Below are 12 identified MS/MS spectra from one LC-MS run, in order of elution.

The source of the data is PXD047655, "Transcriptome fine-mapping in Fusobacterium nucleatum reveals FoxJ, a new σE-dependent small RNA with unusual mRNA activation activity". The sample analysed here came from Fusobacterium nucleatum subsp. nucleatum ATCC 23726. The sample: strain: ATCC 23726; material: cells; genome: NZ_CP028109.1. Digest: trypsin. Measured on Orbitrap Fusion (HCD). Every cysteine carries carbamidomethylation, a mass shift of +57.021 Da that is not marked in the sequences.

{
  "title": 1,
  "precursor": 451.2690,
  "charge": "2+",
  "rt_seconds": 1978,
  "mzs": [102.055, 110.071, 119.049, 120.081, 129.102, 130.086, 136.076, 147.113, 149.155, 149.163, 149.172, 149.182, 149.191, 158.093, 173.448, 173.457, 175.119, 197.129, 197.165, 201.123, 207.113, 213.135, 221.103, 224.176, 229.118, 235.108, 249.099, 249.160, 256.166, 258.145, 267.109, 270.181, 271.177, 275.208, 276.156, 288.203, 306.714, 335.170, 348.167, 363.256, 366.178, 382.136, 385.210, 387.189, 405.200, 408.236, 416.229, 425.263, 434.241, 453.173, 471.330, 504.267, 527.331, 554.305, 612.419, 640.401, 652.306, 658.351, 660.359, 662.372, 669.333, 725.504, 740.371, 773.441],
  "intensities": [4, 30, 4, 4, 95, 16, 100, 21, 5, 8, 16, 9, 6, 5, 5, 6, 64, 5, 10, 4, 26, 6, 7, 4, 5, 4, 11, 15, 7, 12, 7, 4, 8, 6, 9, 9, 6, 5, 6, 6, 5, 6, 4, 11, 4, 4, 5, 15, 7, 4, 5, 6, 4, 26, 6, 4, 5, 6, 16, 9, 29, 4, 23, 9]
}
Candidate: KIGVVEEK [good, 90%]
What each peak is: 147.113: y1 | 276.156: y2 | 405.200: y3 | 504.267: y4 | 660.359: y6 | 773.441: y7 | 129.102: y1-18 | 130.086: y1-17 | 258.145: y2-18 | 387.189: y3-18 | 224.176: b2-18 | 102.055: Imm-E

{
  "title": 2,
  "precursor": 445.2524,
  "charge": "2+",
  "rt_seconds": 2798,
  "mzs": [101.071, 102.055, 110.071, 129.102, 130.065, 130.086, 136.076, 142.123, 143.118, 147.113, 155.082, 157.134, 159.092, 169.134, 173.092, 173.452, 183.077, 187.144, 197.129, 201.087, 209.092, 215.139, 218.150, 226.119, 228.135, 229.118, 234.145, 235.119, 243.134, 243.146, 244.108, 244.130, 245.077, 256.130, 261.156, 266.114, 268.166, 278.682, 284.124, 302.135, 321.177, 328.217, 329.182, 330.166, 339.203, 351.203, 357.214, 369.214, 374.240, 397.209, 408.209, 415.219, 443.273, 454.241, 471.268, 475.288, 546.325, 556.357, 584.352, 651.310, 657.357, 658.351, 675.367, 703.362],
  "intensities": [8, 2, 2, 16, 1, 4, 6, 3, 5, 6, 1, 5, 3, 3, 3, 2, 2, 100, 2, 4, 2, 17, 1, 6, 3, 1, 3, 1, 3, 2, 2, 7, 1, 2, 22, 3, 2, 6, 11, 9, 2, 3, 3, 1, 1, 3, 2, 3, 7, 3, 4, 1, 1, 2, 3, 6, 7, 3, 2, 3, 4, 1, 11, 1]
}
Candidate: TLEATLNK [firm, 99%]
What each peak is: 147.113: y1 | 261.156: y2 | 374.240: y3 | 475.288: y4 | 546.325: y5 | 675.367: y6 | 215.139: b2 | 415.219: b4 | 129.102: y1-18 | 130.086: y1-17 | 243.146: y2-18 | 244.130: y2-17 | 357.214: y3-17 | 657.357: y6-18 | 329.182: y6-18^2 | 197.129: b2-18 | 397.209: b4-18 | 187.144: a2 | 155.082: AT-18 internal | 173.092: AT internal | 183.077: EA-18 internal | 201.087: EA internal | 228.135: LN internal | 243.134: LE internal | 284.124: EAT-18 internal | 302.135: EAT internal | 102.055: Imm-E
Another precursor seems to contribute: KRGELVGWSSSK (3+, m/z 445.25): 234.145: y2 | 321.177: y3 | 408.209: y4 | 471.268: b4 | 584.352: b5 | 651.310: y6

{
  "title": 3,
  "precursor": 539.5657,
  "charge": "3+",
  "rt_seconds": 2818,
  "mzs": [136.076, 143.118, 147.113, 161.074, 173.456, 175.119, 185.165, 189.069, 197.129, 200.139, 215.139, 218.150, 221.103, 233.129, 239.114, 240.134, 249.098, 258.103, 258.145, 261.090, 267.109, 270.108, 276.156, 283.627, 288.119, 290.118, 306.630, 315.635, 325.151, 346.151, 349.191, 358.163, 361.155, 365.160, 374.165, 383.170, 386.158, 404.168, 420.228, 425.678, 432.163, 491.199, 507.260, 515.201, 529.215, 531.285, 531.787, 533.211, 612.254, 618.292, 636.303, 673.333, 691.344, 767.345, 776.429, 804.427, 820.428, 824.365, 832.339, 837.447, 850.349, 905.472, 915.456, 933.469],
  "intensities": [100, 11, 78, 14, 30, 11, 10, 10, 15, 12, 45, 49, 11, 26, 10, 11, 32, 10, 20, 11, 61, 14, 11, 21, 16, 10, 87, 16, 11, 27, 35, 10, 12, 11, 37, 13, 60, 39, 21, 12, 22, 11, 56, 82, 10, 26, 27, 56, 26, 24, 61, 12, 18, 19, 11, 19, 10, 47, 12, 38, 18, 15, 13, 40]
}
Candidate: EHHEPYGMESAMAK [firm, 99%]
What each peak is: 147.113: y1 | 218.150: y2 | 349.191: y3 | 420.228: y4 | 507.260: y5 | 636.303: y6 | 767.345: y7 | 824.365: y8 | 267.109: b2 | 404.168: b3 | 533.211: b4 | 315.635: b5^2 | 850.349: b7 | 425.678: b7^2 | 491.199: b8^2 | 200.139: y2-18 | 618.292: y6-18 | 249.098: b2-18 | 386.158: b3-18 | 515.201: b4-18 | 258.103: b4-18^2 | 612.254: b5-18 | 306.630: b5-18^2 | 832.339: b7-18 | 239.114: a2 | 161.074: GM-28 internal | 189.069: GM internal | 261.090: ME internal | 270.108: ESA-18 internal | 288.119: ESA internal | 290.118: SAM internal | 361.155: SAMA internal | 136.076: Imm-Y

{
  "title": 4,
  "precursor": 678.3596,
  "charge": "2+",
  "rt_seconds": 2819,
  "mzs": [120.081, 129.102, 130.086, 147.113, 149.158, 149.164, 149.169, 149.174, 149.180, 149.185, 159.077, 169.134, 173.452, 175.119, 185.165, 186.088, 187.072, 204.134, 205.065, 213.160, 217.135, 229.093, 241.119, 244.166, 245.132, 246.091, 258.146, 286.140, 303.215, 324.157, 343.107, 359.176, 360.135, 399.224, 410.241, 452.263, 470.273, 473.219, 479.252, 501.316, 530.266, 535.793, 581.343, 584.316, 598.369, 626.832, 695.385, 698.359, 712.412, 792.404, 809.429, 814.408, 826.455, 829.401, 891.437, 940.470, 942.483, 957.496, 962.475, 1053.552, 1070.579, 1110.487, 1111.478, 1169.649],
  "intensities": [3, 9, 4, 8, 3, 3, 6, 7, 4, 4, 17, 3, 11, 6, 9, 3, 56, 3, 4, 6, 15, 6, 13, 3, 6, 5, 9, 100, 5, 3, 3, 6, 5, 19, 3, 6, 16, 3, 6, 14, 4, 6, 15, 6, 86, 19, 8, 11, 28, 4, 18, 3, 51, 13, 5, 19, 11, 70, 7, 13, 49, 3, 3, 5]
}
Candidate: DAVLMNNPPTRK [firm, 99%]
What each peak is: 147.113: y1 | 303.215: y2 | 501.316: y4 | 598.369: y5 | 712.412: y6 | 826.455: y7 | 957.496: y8 | 479.252: y8^2 | 1070.579: y9 | 535.793: y9^2 | 1169.649: y10 | 187.072: b2 | 286.140: b3 | 399.224: b4 | 530.266: b5 | 129.102: y1-18 | 130.086: y1-17 | 581.343: y5-17 | 695.385: y6-17 | 809.429: y7-17 | 940.470: y8-17 | 1053.552: y9-17 | 159.077: a2 | 258.146: a3 | 185.165: VL-28 internal | 213.160: VL internal | 217.135: LM-28 internal | 229.093: NN internal | 245.132: LM internal | 246.091: MN internal | 359.176: LMN internal | 360.135: MNN internal | 452.263: PPTR internal | 473.219: LMNN internal

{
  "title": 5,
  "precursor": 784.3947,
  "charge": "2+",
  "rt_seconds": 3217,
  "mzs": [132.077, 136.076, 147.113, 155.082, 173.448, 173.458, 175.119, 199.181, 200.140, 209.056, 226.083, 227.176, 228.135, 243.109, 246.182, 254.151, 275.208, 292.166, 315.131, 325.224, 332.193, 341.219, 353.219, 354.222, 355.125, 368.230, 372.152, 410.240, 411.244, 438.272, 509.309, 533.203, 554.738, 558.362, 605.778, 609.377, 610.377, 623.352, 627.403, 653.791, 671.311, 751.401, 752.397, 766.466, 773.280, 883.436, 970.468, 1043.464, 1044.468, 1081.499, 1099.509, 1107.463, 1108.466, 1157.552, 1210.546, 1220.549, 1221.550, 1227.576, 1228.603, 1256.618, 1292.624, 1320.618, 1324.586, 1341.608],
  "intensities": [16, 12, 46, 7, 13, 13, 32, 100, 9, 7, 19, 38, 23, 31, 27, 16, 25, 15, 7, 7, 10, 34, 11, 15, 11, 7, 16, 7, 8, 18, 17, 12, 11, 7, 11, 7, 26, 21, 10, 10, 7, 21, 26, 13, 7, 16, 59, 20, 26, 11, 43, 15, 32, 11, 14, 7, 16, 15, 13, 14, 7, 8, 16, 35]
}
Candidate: IINQESMENAYKK [firm, 99%]
What each peak is: 147.113: y1 | 275.208: y2 | 438.272: y3 | 509.309: y4 | 623.352: y5 | 752.397: y6 | 883.436: y7 | 970.468: y8 | 1099.509: y9 | 1227.576: y10 | 1341.608: y11 | 671.311: y11^2 | 227.176: b2 | 341.219: b3 | 1081.499: y9-18 | 1210.546: y10-17 | 605.778: y10-17^2 | 1324.586: y11-17 | 199.181: a2 | 200.140: IN-28 internal | 228.135: IN internal | 243.109: NQ internal | 292.166: YK internal | 315.131: ENA internal | 372.152: NQE internal | 136.076: Imm-Y

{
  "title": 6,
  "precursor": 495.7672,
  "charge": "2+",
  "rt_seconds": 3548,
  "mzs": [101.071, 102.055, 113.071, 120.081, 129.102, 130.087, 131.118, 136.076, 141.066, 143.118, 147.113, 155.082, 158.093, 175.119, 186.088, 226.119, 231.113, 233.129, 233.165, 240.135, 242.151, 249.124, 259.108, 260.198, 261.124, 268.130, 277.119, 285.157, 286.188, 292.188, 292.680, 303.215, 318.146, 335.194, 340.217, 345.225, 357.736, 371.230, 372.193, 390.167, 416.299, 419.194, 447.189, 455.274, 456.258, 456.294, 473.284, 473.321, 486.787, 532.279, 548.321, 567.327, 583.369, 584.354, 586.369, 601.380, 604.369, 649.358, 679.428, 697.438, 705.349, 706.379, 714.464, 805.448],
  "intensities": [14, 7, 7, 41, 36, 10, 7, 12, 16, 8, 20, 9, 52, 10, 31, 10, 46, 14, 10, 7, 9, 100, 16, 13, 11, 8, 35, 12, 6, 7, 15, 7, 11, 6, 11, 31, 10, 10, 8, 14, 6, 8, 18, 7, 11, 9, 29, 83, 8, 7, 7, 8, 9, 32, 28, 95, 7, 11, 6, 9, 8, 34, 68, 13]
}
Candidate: NAVGPYELK [firm, 99%]
What each peak is: 147.113: y1 | 260.198: y2 | 649.358: y5 | 706.379: y6 | 805.448: y7 | 186.088: b2 | 285.157: b3 | 129.102: y1-18 | 130.087: y1-17 | 371.230: y3-18 | 268.130: b3-17 | 158.093: a2 | 102.055: Imm-E | 136.076: Imm-Y
Another precursor seems to contribute: EFLQGLRK (2+, m/z 495.79): 277.119: b2 | 303.215: y2 | 416.299: y3 | 473.321: y4 | 601.380: y5 | 714.464: y6

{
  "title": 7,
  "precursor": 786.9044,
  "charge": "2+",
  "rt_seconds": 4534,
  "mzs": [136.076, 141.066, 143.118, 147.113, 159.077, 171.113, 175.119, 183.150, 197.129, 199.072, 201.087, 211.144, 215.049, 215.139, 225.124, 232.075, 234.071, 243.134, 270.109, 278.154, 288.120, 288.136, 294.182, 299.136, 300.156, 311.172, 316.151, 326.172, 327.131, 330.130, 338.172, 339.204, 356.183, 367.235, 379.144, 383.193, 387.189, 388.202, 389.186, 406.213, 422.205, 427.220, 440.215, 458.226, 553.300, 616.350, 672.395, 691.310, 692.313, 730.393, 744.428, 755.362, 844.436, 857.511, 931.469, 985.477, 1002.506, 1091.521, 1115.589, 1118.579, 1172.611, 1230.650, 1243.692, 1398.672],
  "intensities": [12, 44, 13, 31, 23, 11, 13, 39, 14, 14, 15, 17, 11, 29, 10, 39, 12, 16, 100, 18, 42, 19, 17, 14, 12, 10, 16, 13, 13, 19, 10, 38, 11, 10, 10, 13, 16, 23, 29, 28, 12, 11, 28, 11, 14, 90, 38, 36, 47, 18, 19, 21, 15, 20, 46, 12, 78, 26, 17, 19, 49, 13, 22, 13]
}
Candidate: GTELGIASNNPIQMK [firm, 99%]
What each peak is: 147.113: y1 | 278.154: y2 | 406.213: y3 | 616.350: y5 | 730.393: y6 | 844.436: y7 | 931.469: y8 | 1002.506: y9 | 1115.589: y10 | 1172.611: y11 | 159.077: b2 | 288.120: b3 | 458.226: b5 | 388.202: y3-18 | 389.186: y3-17 | 985.477: y9-17 | 141.066: b2-18 | 270.109: b3-18 | 383.193: b4-18 | 440.215: b5-18 | 553.300: b6-18 | 143.118: LG-28 internal | 171.113: LG internal | 183.150: PI-28 internal | 211.144: PI internal | 215.139: EL-28 internal | 225.124: EL-18 internal | 243.134: EL internal | 300.156: ELG internal | 339.204: PIQ internal

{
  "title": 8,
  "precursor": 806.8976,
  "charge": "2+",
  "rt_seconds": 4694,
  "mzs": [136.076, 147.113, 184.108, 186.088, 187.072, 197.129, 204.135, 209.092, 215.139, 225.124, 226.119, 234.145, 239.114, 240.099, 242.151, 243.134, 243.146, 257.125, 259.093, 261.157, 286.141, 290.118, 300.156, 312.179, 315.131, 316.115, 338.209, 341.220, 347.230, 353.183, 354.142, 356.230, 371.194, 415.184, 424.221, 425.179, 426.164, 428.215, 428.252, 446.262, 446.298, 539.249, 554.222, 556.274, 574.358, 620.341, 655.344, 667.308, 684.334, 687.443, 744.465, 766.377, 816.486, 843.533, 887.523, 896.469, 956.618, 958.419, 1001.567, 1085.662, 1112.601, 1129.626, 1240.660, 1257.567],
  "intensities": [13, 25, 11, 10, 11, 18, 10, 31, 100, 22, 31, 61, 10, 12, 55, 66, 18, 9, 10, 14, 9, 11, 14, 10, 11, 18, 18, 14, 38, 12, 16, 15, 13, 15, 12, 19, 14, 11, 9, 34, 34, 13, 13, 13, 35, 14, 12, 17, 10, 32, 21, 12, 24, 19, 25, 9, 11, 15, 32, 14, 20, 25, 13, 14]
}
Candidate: NKIDAIFEEEYNK [good, 90%]
What each peak is: 147.113: y1 | 261.157: y2 | 424.221: y3 | 958.419: y7 | 1257.567: y10 | 243.146: b2 | 356.230: b3 | 226.119: b2-17 | 136.076: Imm-Y
Another precursor seems to contribute: EILQQNAELQVISK (2+, m/z 806.95): 234.145: y2 | 243.134: b2 | 347.230: y3 | 446.298: y4 | 574.358: y5 | 687.443: y6 | 816.486: y7 | 887.523: y8 | 1001.567: y9 | 1129.626: y10

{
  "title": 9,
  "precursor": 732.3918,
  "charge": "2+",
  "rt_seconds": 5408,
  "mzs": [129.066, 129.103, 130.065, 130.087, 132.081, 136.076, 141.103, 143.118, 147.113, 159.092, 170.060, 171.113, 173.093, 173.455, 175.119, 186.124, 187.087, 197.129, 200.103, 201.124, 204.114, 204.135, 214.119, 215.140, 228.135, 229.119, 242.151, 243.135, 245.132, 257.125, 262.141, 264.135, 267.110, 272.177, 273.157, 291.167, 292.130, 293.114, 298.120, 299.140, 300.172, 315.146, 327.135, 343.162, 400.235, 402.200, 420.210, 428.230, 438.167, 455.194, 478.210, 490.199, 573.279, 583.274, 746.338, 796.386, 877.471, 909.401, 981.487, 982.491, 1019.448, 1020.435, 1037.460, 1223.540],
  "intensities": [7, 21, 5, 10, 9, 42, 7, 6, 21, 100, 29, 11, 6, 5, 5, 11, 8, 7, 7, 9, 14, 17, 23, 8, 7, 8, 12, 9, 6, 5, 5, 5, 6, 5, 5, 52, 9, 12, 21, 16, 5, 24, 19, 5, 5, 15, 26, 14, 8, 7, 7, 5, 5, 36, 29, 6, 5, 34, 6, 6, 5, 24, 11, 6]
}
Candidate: VNVELITAQDFSK [good, 90%]
What each peak is: 147.113: y1 | 796.386: y7 | 214.119: b2 | 129.103: y1-18 | 130.087: y1-17 | 186.124: a2

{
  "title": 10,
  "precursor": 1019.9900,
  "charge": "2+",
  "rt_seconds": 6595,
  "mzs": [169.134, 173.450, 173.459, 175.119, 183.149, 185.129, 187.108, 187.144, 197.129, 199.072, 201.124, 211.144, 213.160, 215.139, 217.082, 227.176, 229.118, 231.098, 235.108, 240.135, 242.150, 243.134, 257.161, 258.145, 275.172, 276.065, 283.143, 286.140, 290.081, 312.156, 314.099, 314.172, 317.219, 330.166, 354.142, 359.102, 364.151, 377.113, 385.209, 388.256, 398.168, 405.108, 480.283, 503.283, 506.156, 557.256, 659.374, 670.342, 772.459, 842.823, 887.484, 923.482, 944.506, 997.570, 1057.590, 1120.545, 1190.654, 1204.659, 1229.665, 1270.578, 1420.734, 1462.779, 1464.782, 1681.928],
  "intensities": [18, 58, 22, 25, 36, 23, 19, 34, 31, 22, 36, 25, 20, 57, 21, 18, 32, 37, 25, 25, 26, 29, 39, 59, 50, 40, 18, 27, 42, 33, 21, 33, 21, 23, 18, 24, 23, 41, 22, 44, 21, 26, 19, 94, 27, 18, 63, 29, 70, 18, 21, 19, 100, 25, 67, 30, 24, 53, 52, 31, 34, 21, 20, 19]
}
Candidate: LTDCESEFLGDLGVDIQK [firm, 99%]
What each peak is: 275.172: y2 | 388.256: y3 | 503.283: y4 | 659.374: y6 | 772.459: y7 | 887.484: y8 | 944.506: y9 | 1057.590: y10 | 1204.659: y11 | 1420.734: y13 | 215.139: b2 | 330.166: b3 | 257.161: y2-18 | 258.145: y2-17 | 197.129: b2-18 | 312.156: b3-18 | 187.144: a2 | 286.140: LGD internal | 359.102: TDC-18 internal | 364.151: SEF internal | 377.113: TDC internal | 385.209: DLGV internal | 405.108: DCE internal | 506.156: TDCE internal

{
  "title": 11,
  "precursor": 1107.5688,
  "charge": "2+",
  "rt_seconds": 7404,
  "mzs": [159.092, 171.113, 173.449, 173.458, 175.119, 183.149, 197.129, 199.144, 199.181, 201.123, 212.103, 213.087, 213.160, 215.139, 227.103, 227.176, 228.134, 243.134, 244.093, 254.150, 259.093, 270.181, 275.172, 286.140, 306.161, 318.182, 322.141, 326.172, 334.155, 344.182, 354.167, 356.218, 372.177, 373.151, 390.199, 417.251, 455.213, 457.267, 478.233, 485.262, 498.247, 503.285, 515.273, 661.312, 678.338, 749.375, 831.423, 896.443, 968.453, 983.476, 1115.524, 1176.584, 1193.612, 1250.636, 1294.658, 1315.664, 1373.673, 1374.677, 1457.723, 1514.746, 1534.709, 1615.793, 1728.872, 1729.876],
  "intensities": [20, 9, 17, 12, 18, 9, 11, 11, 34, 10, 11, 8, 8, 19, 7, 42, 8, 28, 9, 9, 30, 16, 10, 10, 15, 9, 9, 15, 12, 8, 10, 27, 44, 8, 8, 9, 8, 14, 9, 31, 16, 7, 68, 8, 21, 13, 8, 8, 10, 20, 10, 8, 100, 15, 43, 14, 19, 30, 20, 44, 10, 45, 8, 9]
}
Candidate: ILEEITGYTPISFAYPWGR picked at isotope +1 [good, 90%]
What each peak is: 175.119: y1 | 515.273: y4 | 678.338: y5 | 749.375: y6 | 896.443: y7 | 983.476: y8 | 1193.612: y10 | 1294.658: y11 | 1457.723: y12 | 1514.746: y13 | 1615.793: y14 | 1728.872: y15 | 227.176: b2 | 356.218: b3 | 485.262: b4 | 498.247: y4-17 | 661.312: y5-17 | 1176.584: y10-17 | 199.181: a2 | 457.267: a4 | 197.129: IT-18 internal | 201.123: IS internal | 215.139: IT internal | 243.134: LE internal | 259.093: EE internal | 322.141: TGY internal | 326.172: EIT-18 internal | 344.182: EIT internal | 354.167: LEE-18 internal | 372.177: LEE internal | 159.092: Imm-W | 1729.876: y15 13C

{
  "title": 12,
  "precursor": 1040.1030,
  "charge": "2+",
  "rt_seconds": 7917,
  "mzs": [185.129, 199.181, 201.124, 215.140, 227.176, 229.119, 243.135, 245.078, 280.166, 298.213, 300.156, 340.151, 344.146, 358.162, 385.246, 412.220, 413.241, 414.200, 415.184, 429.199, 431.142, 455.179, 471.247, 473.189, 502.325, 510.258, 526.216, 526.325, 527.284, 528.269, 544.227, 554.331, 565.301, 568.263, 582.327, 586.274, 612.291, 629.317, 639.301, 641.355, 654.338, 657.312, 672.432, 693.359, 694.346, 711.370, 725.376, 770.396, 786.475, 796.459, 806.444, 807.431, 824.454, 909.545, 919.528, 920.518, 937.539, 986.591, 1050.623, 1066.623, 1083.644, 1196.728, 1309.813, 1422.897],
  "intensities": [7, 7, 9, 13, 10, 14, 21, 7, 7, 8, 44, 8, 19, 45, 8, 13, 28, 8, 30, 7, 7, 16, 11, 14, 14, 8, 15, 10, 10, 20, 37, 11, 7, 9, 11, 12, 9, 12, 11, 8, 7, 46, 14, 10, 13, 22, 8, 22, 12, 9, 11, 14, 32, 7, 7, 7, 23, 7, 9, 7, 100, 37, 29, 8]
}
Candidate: IEDLDAIILPSLNGLELIK [firm, 99%]
What each peak is: 502.325: y4 | 672.432: y6 | 786.475: y7 | 986.591: y9 | 1083.644: y10 | 1196.728: y11 | 1309.813: y12 | 1422.897: y13 | 243.135: b2 | 358.162: b3 | 471.247: b4 | 586.274: b5 | 657.312: b6 | 770.396: b7 | 1066.623: y10-17 | 340.151: b3-18 | 568.263: b5-18 | 639.301: b6-18 | 215.140: a2 | 629.317: a6 | 185.129: AI internal | 199.181: II-28 internal | 201.124: SL internal | 227.176: II internal | 229.119: DL internal | 245.078: ED internal | 298.213: AII internal | 300.156: LDA internal | 344.146: DLD internal | 412.220: PSLN internal | 413.241: LDAI internal | 414.200: NGLE internal | 415.184: DLDA internal | 473.189: EDLD internal | 582.327: PSLNGL internal